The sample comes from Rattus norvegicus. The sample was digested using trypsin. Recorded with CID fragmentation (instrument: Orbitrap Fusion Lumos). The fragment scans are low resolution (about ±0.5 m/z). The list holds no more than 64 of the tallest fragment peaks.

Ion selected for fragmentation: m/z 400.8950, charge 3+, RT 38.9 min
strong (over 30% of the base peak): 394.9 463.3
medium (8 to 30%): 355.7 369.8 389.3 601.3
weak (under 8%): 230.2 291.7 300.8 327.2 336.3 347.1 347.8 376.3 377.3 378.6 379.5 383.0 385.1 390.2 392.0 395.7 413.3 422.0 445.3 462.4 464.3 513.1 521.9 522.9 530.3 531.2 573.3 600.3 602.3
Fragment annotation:
m/z 376.3: y1 +K(+229.16)
m/z 463.3: y2 +S
m/z 600.3: y3 +H
m/z 530.3: b3 +(+229.16)-EGN
m/z 601.3: b4 +A
m/z 369.8: b5++ +H
m/z 394.9: precursor-H2O+++
m/z 377.3: y1 M+1
m/z 464.3: y2 M+1
m/z 531.2: b3 M+1
m/z 602.3: b4 M+1
Peptide: (+229.16)-EGNAHSK(+229.16) - high
Mods: a TMT 6/10/11-plex tag on the N-terminus and a TMT 6/10/11-plex tag on K7
Formula: C45[13C]8H87N13[15N]2O16
Theoretical neutral mass: 1199.6664 Da
Error: -2.7 ppm
Matched intensity: 69%
Cleavages seen: 4 of 6
Protein match: Polymeric immunoglobulin receptor (Pigr, P15083)
Taxon: Rattus norvegicus
Observed mass: 1199.663 Da